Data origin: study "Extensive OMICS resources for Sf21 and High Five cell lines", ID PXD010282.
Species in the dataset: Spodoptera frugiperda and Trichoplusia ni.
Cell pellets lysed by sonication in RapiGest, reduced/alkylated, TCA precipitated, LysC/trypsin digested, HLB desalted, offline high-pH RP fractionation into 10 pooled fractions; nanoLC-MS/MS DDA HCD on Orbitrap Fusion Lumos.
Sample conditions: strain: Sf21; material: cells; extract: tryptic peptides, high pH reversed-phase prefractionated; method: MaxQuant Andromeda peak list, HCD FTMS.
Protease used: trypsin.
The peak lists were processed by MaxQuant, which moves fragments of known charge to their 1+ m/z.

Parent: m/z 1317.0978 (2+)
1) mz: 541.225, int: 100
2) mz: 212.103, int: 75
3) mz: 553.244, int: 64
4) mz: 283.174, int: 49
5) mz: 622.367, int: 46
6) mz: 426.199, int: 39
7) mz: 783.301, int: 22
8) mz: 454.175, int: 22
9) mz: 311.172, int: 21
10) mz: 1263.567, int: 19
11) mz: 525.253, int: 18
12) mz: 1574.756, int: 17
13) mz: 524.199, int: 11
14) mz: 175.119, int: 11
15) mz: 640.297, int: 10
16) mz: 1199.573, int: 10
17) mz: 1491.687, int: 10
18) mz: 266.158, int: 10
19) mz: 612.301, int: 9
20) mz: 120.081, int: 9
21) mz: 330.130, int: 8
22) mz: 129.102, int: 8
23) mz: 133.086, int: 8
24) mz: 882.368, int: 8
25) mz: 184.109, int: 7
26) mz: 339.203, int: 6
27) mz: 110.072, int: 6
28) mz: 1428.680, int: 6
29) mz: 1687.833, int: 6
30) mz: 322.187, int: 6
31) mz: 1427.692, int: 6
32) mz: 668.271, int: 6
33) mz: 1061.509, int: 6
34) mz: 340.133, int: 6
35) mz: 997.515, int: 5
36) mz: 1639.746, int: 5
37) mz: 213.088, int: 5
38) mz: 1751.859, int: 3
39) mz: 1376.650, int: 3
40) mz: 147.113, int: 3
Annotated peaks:
- y1 +K, 147.113
- y5, 622.367
- y8 +YM(ox)E, 1061.509
- y10 +SD, 1263.567
- y11 +I, 1376.650
- y12 +D, 1491.687
- b3 +C(pyrocam)VP, 340.133
- b4 +N, 454.175
- b5 +V, 553.244
- b6 +D, 668.271
- b7 +D, 783.301
- b8 +V, 882.368
- y1-H2O, 129.102
- y8-CH4SO, 997.515
- y10-CH4SO, 1199.573
- y13-CH4SO, 1574.756
- y14-CH4SO, 1687.833
- a5, 525.253
- int(VPN), 311.172
- int(VDD), 330.130
- int(PLQ), 339.203
- int(PNVD), 426.199
- int(PNVDD), 541.225
- int(PNVDDV), 640.297
- H immonium, 110.072
- F immonium, 120.081
Peptide matches:
1. C(pyrocam)VPNVDDVLFDISDYM(ox)EPLQHK (prob. 70%)
Neutral mass: 2632.181 Da